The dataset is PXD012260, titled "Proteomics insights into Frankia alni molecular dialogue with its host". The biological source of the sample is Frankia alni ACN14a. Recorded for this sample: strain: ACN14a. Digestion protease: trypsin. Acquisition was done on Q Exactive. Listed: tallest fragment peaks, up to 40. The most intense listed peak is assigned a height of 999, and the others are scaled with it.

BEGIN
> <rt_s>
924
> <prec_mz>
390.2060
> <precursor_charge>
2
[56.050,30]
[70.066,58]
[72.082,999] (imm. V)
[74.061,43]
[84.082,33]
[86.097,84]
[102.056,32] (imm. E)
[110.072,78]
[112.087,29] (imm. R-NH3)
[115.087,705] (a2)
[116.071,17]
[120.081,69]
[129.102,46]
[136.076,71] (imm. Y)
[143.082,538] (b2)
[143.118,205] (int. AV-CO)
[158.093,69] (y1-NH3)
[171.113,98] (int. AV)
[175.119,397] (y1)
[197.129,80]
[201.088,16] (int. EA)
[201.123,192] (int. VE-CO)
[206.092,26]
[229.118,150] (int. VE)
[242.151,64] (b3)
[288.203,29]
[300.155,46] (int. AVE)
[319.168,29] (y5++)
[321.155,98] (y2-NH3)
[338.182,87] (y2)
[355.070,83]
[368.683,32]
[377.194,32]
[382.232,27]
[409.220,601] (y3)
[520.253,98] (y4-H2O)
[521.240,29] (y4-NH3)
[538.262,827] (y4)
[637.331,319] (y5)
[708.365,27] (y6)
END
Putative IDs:
1. AAVEAYR	0.99
PTMs: none
Chemical formula: C34H54N10O11
Monoisotopic mass: 778.3974 Da
Precursor error: +0.1 ppm
Explained intensity: 88%
Cleavages seen: 6 of 6
From protein: Leucine--tRNA ligase (leuS, Q0RCJ1)
Location: 469-475
Residues whose order the peaks leave open: none